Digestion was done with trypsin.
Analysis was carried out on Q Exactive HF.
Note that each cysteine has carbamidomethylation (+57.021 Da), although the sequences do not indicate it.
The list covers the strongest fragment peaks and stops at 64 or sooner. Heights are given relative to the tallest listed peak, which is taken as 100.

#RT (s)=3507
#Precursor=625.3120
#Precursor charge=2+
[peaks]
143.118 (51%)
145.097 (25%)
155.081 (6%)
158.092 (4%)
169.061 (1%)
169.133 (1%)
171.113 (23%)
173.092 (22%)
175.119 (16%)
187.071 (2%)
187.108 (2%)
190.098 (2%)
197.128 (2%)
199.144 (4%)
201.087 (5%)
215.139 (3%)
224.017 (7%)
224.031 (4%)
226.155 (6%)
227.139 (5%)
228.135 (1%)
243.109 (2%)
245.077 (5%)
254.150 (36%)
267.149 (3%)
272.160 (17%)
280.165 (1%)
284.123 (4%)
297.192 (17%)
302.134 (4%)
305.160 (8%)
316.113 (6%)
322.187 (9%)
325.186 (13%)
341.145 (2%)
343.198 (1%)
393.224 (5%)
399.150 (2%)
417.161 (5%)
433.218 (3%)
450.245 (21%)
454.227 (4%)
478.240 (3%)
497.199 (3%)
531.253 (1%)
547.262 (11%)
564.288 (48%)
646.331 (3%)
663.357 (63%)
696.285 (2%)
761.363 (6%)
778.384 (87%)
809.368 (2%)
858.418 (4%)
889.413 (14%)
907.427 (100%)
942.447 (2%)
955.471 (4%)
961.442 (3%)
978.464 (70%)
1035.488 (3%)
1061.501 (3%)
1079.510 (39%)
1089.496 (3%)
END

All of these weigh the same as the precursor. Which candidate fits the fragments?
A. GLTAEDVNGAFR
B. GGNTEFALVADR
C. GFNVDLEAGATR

Which one? A, GLTAEDVNGAFR. Count the b and y ions that match: 13 for A, 1 for B and 2 for C.

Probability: 99%
Ions assigned:
175.12	y1
322.19	y2
393.22	y3
450.25	y4
564.29	y5
663.36	y6
778.38	y7
907.43	y8
978.46	y9
1079.51	y10
171.11	b2
272.16	b3
343.20	b4
158.09	y1-NH3
305.16	y2-NH3
433.22	y4-NH3
547.26	y5-NH3
646.33	y6-NH3
761.36	y7-NH3
889.41	y8-H2O
961.44	y9-NH3
1061.50	y10-H2O
531.25	y10-H2O²⁺
254.15	b3-H2O
325.19	b4-H2O
454.23	b5-H2O
143.12	a2
145.10	int. TA-CO
155.08	int. TA-H2O
173.09	int. TA
197.13	int. LT-H2O
201.09	int. AE
215.14	int. LT
243.11	int. NGA
245.08	int. ED
284.12	int. TAE-H2O
302.13	int. TAE
316.11	int. AED
417.16	int. TAED